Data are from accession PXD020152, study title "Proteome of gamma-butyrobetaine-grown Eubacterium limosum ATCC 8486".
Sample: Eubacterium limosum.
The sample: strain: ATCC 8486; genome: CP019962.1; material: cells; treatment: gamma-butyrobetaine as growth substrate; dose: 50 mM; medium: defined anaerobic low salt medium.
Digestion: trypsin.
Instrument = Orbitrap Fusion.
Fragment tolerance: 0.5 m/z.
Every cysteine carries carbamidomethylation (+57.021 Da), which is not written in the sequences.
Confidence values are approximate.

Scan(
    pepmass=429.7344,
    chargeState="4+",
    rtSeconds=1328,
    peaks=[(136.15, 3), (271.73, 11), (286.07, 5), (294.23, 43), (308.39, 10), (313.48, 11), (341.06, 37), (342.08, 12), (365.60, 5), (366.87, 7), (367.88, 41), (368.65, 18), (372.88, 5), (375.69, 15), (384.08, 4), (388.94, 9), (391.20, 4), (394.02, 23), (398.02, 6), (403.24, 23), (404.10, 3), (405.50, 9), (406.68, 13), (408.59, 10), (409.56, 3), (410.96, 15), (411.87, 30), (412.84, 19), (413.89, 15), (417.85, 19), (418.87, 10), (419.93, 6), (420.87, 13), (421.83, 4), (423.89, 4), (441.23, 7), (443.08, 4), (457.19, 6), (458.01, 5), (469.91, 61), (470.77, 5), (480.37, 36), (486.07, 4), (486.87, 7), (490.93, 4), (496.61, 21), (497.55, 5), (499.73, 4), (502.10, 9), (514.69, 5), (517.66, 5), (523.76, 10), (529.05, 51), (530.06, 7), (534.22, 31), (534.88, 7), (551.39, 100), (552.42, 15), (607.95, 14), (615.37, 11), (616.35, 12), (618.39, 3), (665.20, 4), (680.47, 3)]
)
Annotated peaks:
| m/z | ion |
|---|---|
| 616.35 | y6 |
| 372.88 | y7(2+) |
| 441.23 | y8(2+) |
| 469.91 | y9(2+) |
| 551.39 | y10(2+) |
| 607.95 | y11(2+) |
| 529.05 | y14(3+) |
| 615.37 | b5 |
| 308.39 | b5(2+) |
| 486.87 | b8(2+) |
| 367.88 | b9(3+) or y10(3+) |
| 136.15 | immonium Y |
Peptide call: MKEILYGHKPGDTVK
Reliability: 0.99
Modified residues: none | Formula: C77H126N20O22S | Error: +0.5 ppm | Share of listed intensity explained: 35% | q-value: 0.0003 | Order not shown by the fragments: K2-I4, P10-K15